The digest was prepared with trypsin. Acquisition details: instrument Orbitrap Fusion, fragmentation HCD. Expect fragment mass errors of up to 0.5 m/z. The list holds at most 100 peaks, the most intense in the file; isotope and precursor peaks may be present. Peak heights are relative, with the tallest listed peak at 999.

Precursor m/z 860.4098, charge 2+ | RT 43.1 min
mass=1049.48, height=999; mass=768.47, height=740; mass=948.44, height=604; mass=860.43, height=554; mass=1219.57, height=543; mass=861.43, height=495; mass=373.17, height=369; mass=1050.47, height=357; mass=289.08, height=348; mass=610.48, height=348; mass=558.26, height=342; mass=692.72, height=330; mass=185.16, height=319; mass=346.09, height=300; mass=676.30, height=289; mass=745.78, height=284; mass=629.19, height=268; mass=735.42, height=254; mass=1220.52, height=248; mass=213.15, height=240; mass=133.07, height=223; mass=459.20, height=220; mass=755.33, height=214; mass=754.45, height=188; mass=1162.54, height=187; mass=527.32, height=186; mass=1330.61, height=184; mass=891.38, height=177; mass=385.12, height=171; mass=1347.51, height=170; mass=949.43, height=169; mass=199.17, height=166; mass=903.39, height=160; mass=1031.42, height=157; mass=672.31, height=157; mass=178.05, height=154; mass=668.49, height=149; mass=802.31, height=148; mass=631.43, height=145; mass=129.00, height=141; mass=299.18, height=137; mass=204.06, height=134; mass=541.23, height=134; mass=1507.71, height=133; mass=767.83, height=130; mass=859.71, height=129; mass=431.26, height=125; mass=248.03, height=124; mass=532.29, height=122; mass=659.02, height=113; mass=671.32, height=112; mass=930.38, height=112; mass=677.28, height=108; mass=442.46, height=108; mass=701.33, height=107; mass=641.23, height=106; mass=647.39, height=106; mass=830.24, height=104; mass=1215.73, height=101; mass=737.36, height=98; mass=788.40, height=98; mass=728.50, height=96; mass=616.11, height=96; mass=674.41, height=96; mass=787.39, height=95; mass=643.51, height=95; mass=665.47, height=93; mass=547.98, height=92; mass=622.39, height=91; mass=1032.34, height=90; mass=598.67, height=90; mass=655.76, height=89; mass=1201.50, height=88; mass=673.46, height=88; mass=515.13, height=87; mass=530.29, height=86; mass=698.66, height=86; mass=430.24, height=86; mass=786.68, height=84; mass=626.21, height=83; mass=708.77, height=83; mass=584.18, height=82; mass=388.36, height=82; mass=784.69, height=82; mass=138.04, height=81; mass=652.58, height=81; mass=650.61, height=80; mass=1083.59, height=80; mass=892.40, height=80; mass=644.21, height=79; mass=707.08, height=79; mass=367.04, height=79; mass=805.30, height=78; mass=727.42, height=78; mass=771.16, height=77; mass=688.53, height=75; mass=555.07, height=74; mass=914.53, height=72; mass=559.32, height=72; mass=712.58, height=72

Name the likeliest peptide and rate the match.
VIC[Carbamidomethyl]QGITGSQGSFHTQ
Confidence: secure, 99%

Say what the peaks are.
248.03 y2
385.12 y3
532.29 y4
676.30 y6
891.38 y8
948.44 y9
1049.48 y10
1162.54 y11
1219.57 y12
610.48 y12 2+
1347.51 y13
674.41 y13 2+
1507.71 y14
213.15 b2
373.17 b3
558.26 b5
671.32 b6
129.00 y1-H2O
367.04 y3-H2O
930.38 y9-H2O
1031.42 y10-H2O
1330.61 y13-NH3
541.23 b5-NH3
755.33 b7-NH3
1083.59 b11-H2O
185.16 a2
530.29 a5
754.45 b7-H2O or y14 2+
787.39 b15 2+ or y7-NH3
559.32 b5 isotope
677.28 y6 isotope
892.40 y8 isotope
949.43 y9 isotope
1032.34 y10-H2O isotope
1050.47 y10 isotope
1220.52 y12 isotope

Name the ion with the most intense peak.
The annotation at m/z 1049.48 is y10, which stands for the last 10 residues (TGSQGSFHTQ), charge 1+.

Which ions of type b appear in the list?
b2, b3, b5 and b6.

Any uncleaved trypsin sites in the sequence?
No site was missed.